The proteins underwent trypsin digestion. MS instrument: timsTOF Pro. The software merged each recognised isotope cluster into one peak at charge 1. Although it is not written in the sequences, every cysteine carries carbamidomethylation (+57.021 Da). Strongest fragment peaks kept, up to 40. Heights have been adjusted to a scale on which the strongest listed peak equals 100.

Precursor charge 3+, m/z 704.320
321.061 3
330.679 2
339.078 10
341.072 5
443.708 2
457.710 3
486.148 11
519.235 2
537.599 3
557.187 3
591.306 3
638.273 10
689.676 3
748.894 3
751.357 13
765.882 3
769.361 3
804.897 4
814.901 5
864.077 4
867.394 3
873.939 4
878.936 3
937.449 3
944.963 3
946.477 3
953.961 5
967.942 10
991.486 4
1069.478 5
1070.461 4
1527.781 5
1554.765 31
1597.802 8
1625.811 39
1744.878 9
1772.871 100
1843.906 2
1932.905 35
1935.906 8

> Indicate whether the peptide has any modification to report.
Modifications to report: none.

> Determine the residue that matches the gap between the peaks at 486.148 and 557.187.
Gap: 71.039 | Match: alanine (A) | Residue mass: 71.037

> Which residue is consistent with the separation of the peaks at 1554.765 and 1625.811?
Spacing 71.046 -> alanine (A), residue mass 71.037.

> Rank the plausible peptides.
RYGTCIYQGRLWAFCC 99%

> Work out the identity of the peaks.
339.078 [y2+], 486.148 [y3+], 557.187 [y4+], 1069.478 [y8+], 638.273 [b5+], 751.357 [b6+], 457.710 [b7++], 1554.765 [b12+], 1625.811 [b13+], 1772.871 [b14+], 1932.905 [b15+], 804.897 [b13-NH3++], 1597.802 [a13+], 1744.878 [a14+]

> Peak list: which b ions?
b5, b6, b7, b12, b13, b14 and b15.

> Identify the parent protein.
Neutrophil defensin 3 (DEFA3, P59666), residues 79 to 94 (other genes whose proteins hold it: 1).